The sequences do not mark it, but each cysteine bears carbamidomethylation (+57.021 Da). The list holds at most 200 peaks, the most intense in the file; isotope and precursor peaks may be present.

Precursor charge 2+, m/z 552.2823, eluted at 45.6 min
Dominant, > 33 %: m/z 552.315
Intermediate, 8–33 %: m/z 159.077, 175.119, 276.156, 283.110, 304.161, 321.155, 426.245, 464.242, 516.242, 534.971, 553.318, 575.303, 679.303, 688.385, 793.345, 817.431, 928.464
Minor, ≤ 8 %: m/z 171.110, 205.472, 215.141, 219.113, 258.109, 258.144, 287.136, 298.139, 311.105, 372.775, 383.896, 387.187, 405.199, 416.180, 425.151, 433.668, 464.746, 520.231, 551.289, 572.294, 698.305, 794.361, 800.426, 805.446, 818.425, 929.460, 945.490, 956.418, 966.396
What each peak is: 159.08 -> b2 | 258.11 -> internal QE | 258.14 -> y2-H2O | 276.16 -> y2 | 287.14 -> b3 | 387.19 -> y3-H2O | 405.20 -> y3 | 416.18 -> b4 | 464.24 -> y8-H2O^2+ | 464.75 -> y8-H2O^2+ isotope | 575.30 -> y5 | 688.39 -> y6 | 817.43 -> y7 | 928.46 -> y8-NH3 | 929.46 -> y8-NH3 isotope | 945.49 -> y8
Hits:
1) SAQELGLEEK (prob. 99%)
Modifications: none | Chemical formula: C46H78N12O19 | Monoisotopic mass: 1102.5506 Da | Precursor error: -0.5 ppm | Share of listed intensity explained: 35% | Backbone bonds with an ion: 6 of 9 | From protein: Phenylalanine--tRNA ligase beta subunit (pheT, O67620) | Precursor neutral mass: 1102.550 Da | Stretches of unproven order: S1-A2, G6-L7, E9-K10

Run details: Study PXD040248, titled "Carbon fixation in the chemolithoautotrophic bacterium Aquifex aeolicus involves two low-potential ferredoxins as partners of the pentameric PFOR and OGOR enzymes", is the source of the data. Derived from Aquifex aeolicus. Peptides were generated by digestion with trypsin. Tandem mass spectra were obtained on Q Exactive by means of HCD fragmentation.